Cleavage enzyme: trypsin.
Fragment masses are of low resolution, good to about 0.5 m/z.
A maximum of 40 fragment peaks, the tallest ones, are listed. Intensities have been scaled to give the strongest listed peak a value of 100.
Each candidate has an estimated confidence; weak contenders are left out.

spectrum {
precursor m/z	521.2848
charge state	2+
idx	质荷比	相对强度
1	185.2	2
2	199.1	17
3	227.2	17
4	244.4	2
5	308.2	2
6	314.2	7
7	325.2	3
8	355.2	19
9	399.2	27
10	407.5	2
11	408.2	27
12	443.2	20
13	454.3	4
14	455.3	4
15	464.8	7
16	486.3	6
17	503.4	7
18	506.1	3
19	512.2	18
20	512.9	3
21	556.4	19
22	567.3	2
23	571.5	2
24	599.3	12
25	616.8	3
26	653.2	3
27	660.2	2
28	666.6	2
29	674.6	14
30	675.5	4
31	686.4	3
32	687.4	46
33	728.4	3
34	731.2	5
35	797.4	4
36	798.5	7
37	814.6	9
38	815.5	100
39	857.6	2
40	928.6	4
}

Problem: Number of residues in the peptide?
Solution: A total of 8 residues.

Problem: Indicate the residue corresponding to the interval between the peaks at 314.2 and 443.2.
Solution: The distance between the peaks is 129.0, which fits the residue mass of glutamate (E), 129.0.

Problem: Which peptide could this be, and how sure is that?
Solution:
  IIQMLEER(+10) 0.99

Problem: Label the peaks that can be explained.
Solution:
185.2  y(1)+
199.1  a(2)+
227.2  b(2)+
314.2  y(2)+
355.2  b(3)+
399.2  y(6)-H2O++
408.2  y(6)++
443.2  y(3)+
464.8  y(7)++
486.3  b(4)+
512.2  parent-H2O++
556.4  y(4)+
571.5  a(5)+
599.3  b(5)+
687.4  y(5)+
728.4  b(6)+
797.4  y(6)-H2O+
798.5  y(6)-NH3+
815.5  y(6)+
857.6  b(7)+
928.6  y(7)+

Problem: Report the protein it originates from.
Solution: Global transcriptional regulator CodY (codY, A6QGF5), residues 62 to 69.

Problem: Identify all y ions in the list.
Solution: y1, y2, y3, y4, y5, y6 and y7.

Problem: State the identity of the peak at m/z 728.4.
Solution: The ion b(6)+ gives the peak at m/z 728.4; it corresponds to the first 6 residues (IIQMLE), charge 1+.